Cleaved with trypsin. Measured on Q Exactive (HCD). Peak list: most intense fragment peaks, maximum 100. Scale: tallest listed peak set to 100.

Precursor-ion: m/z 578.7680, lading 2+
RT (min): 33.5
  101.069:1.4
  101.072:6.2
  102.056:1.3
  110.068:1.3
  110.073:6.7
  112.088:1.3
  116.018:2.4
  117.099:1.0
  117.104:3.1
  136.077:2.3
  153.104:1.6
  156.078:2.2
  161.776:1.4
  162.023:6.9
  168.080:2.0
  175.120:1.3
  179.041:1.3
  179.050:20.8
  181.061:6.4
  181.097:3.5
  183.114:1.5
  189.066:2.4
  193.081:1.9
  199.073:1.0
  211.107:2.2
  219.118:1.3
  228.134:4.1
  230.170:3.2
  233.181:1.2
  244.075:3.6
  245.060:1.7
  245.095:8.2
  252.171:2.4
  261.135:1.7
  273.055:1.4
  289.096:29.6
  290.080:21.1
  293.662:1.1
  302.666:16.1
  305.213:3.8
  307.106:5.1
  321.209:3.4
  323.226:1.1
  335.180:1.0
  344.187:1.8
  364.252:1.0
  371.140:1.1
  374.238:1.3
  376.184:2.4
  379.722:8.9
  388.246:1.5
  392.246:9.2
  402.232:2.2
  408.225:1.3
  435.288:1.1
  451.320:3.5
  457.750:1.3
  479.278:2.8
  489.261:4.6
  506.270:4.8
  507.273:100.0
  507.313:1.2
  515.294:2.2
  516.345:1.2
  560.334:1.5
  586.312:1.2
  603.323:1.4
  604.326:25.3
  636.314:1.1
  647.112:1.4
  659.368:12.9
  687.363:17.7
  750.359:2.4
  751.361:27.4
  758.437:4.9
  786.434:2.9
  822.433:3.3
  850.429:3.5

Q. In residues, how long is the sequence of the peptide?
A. A total of 7 residues.

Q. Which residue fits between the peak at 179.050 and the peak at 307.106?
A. Gap: 128.056 | Match: glutamine (Q) | Residue mass: 128.059

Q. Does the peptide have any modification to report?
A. Yes. On the peptide: a TMTpro tag on the N-terminus, oxidation on M4 and carbamidomethylation on C7.

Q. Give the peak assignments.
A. y1 = 179.050, y2 = 307.106, b1 = 392.246, b2 = 507.273, b3 = 604.326, b4 = 751.361, b5 = 850.429, y2-18 = 289.096, y2-17 = 290.080, b2-18 = 489.261, b3-18 = 586.312, b4-64 = 687.363, b5-64 = 786.434, a1 = 364.252, a2 = 479.278, a5 = 822.433, int VQ = 228.134, int PM(ox) = 245.095, Imm-Q = 101.072, whole tag = 305.213

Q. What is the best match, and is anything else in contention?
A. (tmtpro)-SDPM(ox)VQC(cam) (99%)

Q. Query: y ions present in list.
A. y1 and y2.